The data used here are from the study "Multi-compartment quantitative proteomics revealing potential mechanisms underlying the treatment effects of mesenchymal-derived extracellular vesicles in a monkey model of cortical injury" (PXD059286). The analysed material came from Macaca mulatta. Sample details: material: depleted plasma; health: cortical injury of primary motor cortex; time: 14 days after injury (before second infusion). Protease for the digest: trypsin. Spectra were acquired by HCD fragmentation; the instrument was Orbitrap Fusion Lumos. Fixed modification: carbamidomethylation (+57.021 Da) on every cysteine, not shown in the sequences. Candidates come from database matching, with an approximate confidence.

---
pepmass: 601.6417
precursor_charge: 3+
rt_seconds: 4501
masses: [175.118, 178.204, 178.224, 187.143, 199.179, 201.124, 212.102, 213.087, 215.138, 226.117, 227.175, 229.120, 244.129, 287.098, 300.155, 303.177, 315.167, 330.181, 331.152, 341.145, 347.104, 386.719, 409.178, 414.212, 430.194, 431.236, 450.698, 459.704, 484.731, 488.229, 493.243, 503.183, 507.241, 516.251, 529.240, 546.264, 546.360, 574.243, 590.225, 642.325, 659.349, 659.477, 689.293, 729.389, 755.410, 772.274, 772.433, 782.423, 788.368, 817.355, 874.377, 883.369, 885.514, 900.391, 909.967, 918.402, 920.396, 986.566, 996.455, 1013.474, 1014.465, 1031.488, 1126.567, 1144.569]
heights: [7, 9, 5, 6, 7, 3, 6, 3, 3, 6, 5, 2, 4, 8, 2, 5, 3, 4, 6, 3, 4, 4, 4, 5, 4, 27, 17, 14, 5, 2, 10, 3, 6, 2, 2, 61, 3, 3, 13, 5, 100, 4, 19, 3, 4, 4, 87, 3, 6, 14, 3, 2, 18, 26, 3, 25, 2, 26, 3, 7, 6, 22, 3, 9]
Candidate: DKADCVQTLLLDQQR
Match probability: 0.99
Alternative assignments: n/a
Formula: C74H127N23O27S | Calculated mass: 1801.8992 Da | Mass error: +2.2 ppm | Share of listed intensity explained: 87% | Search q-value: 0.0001 | Measured neutral mass: 1801.903 Da
Peak assignments:
y1: 175.118
internal-TL-CO: 187.143
internal-LL-CO: 199.179
internal-LD-CO: 201.124
internal-TL: 215.138
b2-H2O: 226.117
internal-LL: 227.175
internal-LD: 229.120
b2: 244.129
b5-NH3²⁺: 287.098
y2: 303.177
b3: 315.167
y5²⁺: 330.181
internal-ADC: 347.104
y6²⁺: 386.719
b7²⁺: 409.178
y3-NH3: 414.212
b4: 430.194
y3: 431.236
b8-H2O²⁺: 450.698
b8²⁺: 459.704
b9-H2O²⁺: 507.241
b9²⁺: 516.251
y4-NH3: 529.240
y4: 546.264
b5: 590.225
y5-NH3: 642.325
y5: 659.349
b6: 689.293
y6-NH3: 755.410
y6: 772.433
b7: 817.355
y7: 885.514
b8-H2O: 900.391
b8: 918.402
y8: 986.566
b9-H2O: 1013.474
b9-NH3: 1014.465
b9: 1031.488
b10-H2O: 1126.567
b10: 1144.569